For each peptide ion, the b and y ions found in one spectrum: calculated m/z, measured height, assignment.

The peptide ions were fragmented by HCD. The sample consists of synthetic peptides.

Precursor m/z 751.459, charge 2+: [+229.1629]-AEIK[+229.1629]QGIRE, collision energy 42
• 301.2073: 48 [b1]
• 304.1616: 12 [y2]
• 417.2456: 14 [y3]
• 430.2499: 100 [b2]
• 450.7996: 14 [b4++]
• 474.2671: 27 [y4]
• 514.8289: 21 [b5++]
• 536.8375: 12 [y7++]
• 543.3340: 64 [b3]
• 599.8817: 20 [b7++]
• 602.3256: 18 [y5]
• 677.9322: 27 [b8++]
• 900.5919: 19 [b4]
• 959.5836: 23 [y6]
• 1072.6676: 44 [y7]
• 1201.7102: 24 [y8]

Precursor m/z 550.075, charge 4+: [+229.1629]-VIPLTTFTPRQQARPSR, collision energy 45
• 175.1190: 17 [y1]
• 262.1510: 1 [y2]
• 329.2386: 51 [b1]
• 359.2037: 13 [y3]
• 365.8759: 2 [y9+++]
• 421.7332: 1 [y7++]
• 442.3227: 100 [b2]
• 548.3101: 2 [y9++]
• 585.9919: 2 [y15+++]
• 652.4595: 9 [b4]
• 672.3682: 2 [y11++]
• 722.8920: 1 [y12++]
• 773.4158: 3 [y13++]
• 829.9579: 2 [y14++]
• 842.4591: 1 [y7]
• 854.5549: 1 [b6]
• 878.4843: 2 [y15++]

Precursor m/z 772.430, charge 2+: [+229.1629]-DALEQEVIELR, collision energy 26
• 175.1190: 33 [y1]
• 288.2030: 100 [y2]
• 345.1971: 44 [b1]
• 416.2343: 22 [b2]
• 529.3184: 22 [b3]
• 629.3981: 22 [y5]
• 658.3609: 22 [b4]
• 886.4993: 22 [y7]
• 915.4621: 33 [b6]
• 1014.5305: 33 [b7]
• 1015.5419: 33 [y8]
• 1127.6146: 22 [b8]
• 1128.6259: 22 [y9]
• 1199.6631: 22 [y10]
• 1256.6571: 56 [b9]
• 1369.7412: 11 [b10]

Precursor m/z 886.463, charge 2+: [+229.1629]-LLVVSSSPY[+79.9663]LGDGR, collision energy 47
• 175.1190: 35 [y1]
• 232.1404: 100 [y2]
• 343.2543: 92 [b1]
• 347.1674: 7 [y3]
• 404.1888: 8 [y4]
• 456.3383: 63 [b2]
• 517.2729: 4 [y5]
• 555.4067: 36 [b3]
• 654.4752: 14 [b4]
• 741.5072: 5 [b5]
• 828.5392: 3 [b6]
• 857.3553: 6 [y7]

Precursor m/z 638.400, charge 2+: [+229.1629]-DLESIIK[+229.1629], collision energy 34
• 345.1971: 91 [b1]
• 376.2757: 100 [y1]
• 458.2812: 38 [b2]
• 489.3598: 64 [y2]
• 587.3238: 72 [b3]
• 602.4438: 22 [y3]
• 674.3558: 48 [b4]
• 689.4759: 61 [y4]
• 787.4399: 48 [b5]
• 818.5185: 29 [y5]
• 900.5240: 33 [b6]
• 931.6025: 31 [y6]

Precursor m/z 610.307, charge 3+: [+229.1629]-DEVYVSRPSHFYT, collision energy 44
• 120.0655: 9 [y1]
• 345.1971: 64 [b1]
• 474.2397: 100 [b2]
• 539.7902: 35 [b7++]
• 573.3082: 78 [b3]
• 588.3165: 10 [b8++]
• 631.8326: 44 [b9++]
• 700.3620: 14 [b10++]
• 736.3715: 55 [b4]
• 773.8962: 1 [b11++]
• 835.4399: 21 [b5]
• 922.4719: 9 [b6]
• 994.4741: 2 [y8]
• 1262.6578: 2 [b9]

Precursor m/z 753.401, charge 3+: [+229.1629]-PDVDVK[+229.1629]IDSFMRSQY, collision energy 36
• 104.0514: 4 [M immonium]
• 182.0812: 11 [y1]
• 310.1397: 3 [y2]
• 327.2230: 2 [b1]
• 397.1718: 2 [y3]
• 442.2499: 93 [b2]
• 541.3184: 13 [b3]
• 553.2729: 4 [y4]
• 556.8394: 44 [b6++]
• 613.3815: 17 [b7++]
• 656.3453: 95 [b4]
• 670.8950: 100 [b8++]
• 714.4109: 21 [b9++]
• 752.3950: 8 [y10++]
• 787.9451: 19 [b10++]
• 801.9292: 67 [y11++]
• 831.3818: 5 [y6]
• 853.4654: 12 [b11++]
• 859.4427: 10 [y12++]
• 908.9769: 28 [y13++]
• 918.4138: 69 [y7]
• 966.4904: 5 [y14++]
• 1033.4408: 11 [y8]
• 1146.5248: 8 [y9]

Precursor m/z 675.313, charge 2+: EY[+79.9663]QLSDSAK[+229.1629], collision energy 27
• 373.0795: 14 [b2]
• 376.2757: 58 [y1]
• 447.3128: 26 [y2]
• 489.2769: 6 [y7++]
• 501.1381: 35 [b3]
• 534.3448: 45 [y3]
• 614.2222: 19 [b4]
• 649.3718: 50 [y4]
• 701.2542: 4 [b5]
• 736.4039: 100 [y5]
• 816.2811: 4 [b6]
• 849.4879: 36 [y6]
• 977.5465: 10 [y7]